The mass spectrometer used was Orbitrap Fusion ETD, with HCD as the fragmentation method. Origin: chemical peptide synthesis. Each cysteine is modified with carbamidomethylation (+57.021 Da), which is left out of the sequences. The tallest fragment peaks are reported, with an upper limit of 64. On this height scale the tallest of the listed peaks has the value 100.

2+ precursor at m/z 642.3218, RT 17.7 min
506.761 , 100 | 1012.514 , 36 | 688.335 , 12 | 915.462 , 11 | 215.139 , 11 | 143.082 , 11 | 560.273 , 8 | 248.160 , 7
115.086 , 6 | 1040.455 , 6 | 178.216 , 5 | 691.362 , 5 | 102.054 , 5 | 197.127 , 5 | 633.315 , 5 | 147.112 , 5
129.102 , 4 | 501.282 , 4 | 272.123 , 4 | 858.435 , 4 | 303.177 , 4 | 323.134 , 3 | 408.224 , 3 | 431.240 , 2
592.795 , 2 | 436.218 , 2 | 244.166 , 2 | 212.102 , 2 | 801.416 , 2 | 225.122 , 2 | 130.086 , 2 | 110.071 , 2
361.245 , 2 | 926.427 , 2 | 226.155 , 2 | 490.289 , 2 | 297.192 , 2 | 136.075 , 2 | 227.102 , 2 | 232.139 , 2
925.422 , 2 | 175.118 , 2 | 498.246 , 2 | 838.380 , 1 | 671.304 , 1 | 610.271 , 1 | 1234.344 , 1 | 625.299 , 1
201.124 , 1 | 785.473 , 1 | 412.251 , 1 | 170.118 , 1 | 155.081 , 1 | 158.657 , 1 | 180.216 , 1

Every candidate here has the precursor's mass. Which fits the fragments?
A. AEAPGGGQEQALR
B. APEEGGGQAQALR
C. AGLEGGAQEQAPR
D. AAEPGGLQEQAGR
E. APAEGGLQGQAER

The answer is AAEPGGLQEQAGR, option D. b and y ions with a match: 8 for A, 2 for B, 1 for C, 13 for D and 6 for E.

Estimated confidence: 0.99
Matched peaks:
* 102.054 = immonium E
* 115.086 = a2
* 143.082 = b2
* 155.081 = int(PG)
* 175.118 = y1
* 212.102 = int(PGG)
* 227.102 = int(EP)
* 232.139 = y2
* 272.123 = b3
* 303.177 = y3
* 431.240 = y4
* 498.246 = y10-NH3++
* 506.761 = y10++
* 560.273 = y5
* 633.315 = precursor-H2O++
* 671.304 = y6-NH3
* 688.335 = y6
* 801.416 = y7
* 858.435 = y8
* 915.462 = y9
* 1012.514 = y10